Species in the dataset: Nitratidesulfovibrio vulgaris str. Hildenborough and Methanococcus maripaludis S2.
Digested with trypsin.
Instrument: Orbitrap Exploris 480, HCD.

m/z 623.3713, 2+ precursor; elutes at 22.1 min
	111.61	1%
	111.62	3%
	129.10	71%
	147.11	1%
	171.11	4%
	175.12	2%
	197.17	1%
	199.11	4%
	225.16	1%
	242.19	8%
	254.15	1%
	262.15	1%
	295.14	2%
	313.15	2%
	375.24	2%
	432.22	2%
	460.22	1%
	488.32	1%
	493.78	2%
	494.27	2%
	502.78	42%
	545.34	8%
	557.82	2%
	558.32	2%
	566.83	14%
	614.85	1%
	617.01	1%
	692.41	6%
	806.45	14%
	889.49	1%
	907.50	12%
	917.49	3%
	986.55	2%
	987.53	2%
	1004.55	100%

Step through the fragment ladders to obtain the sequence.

The precursor is at m/z 623.3713, its charge is 2+, and its neutral mass is 1244.728 Da.

For the y series, read from the C-terminus and start from water plus a proton (19.018):
y1 175.12: +156.10 = R
y2 262.15: +87.03 = S
y3 375.24: +113.09 = L/I
y4 488.32: +113.08 = L/I
y5 545.34: +57.02 = G
y6 692.41: +147.07 = F
y7 806.45: +114.04 = N
y8 907.50: +101.05 = T
y9 1004.55: +97.05 = P
Whole peptide (MH+) minus the last y ion: 241.19 = a gap that could be K + L/I

These steps get as far as {241.19}PTNFGLLSR, leaving the gaps open. Read L as L or I.

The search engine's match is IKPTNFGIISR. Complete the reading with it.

IK weighs 241.179, for the gap of 241.19.
Peptide mass: 1244.724 Da (calculated).

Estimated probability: 99%
Assigned peaks:
| m/z | ion |
|---|---|
| 1004.55 | y(9) |
| 502.78 | y(9)²⁺ |
| 806.45 | y(7) |
| 566.83 | y(10)²⁺ |
| 907.50 | y(8) |
| 545.34 | y(5) |
| 242.19 | b(2) |
| 692.41 | y(6) |
| 199.11 | internal PT |
| 171.11 | internal GI |
| 987.53 | y(9)-NH3 |
| 375.24 | y(3) |
| 986.55 | y(9)-H2O |
| 558.32 | y(10)-NH3²⁺ |
| 313.15 | internal PTN |
| 557.82 | y(10)-H2O²⁺ |
| 494.27 | y(9)-NH3²⁺ |
| 432.22 | internal NFGI |
| 175.12 | y(1) |
| 493.78 | y(9)-H2O²⁺ |
| 295.14 | internal PTN-H2O |
| 262.15 | y(2) |
| 225.16 | b(2)-NH3 |
| 460.22 | internal PTNF |
| 488.32 | y(4) |
| 889.49 | y(8)-H2O |